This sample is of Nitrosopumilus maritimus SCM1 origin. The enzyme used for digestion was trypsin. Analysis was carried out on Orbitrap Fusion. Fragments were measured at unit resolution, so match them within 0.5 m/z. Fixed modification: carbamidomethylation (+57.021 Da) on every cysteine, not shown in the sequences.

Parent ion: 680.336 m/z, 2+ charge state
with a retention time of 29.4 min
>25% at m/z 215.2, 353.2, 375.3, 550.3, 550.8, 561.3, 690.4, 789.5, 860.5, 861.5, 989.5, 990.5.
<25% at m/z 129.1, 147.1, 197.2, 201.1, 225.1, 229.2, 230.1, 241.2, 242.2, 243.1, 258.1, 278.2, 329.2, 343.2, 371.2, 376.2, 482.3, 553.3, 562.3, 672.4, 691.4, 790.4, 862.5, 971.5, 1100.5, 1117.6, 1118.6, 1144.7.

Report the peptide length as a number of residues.
Number of residues: 11.

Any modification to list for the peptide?
No modification to report.

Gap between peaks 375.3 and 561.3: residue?
The gap equals 186.0 and corresponds to tryptophan (W), which has a residue mass of 186.1.

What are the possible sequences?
{"ELQEAVEWPMK": "99%"}

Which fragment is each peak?
y3 375.3, y7 860.5, y4 561.3, y8 989.5, a2 215.2, b3-H2O 353.2, y6 789.5, y5 690.4, y7 M+1 861.5, y8 M+1 990.5, y9-H2O^2+ 550.3, b2-H2O 225.1, b4-H2O 482.3, y9 1117.6, b5-H2O 553.3, y6 M+1 790.4, y1 147.1, y9 M+1 1118.6, y4 M+1 562.3, y5 M+1 691.4, b2 243.1, y3 M+1 376.2, y9-NH3 1100.5, a3 343.2, y8-H2O 971.5, b3 371.2, y1-H2O 129.1, y2 278.2

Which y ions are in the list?
y1, y2, y3, y4, y5, y6, y7, y8 and y9.

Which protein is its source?
AAA family ATPase, CDC48 subfamily (Nmar_0101, A9A140), residues 461 to 471.

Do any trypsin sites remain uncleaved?
None present.

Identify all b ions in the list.
b2 and b3.